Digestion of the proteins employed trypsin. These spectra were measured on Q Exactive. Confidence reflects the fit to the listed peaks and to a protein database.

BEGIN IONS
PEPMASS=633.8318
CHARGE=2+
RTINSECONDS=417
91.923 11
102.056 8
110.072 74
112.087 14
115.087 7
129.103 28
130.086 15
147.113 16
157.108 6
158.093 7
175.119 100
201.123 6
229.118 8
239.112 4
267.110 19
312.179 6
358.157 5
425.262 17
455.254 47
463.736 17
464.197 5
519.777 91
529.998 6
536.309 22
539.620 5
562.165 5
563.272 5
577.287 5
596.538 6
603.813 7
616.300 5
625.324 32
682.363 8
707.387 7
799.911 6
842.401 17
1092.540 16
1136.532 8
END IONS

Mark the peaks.
Imm-E at 102.06, Imm-H at 110.07, Imm-R-NH3 at 112.09, y1-H2O at 157.11, y1-NH3 at 158.09, y1 at 175.12, a2 at 201.12, b2 at 229.12, y2 at 312.18, b3 at 358.16, y3 at 425.26, y7++ at 455.25, y8++ at 519.78, y9++ at 577.29, precursor-NH3++ at 625.32, y5 at 682.36, b7 at 842.40, b9 at 1092.54, y9-NH3 at 1136.53

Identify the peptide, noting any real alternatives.
IDEARQELHR, probability 99%

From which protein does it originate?
ADP-ribosylation factor 6 (Arf6, P62331), residues 96 to 105.

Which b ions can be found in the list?
b2, b3, b7 and b9.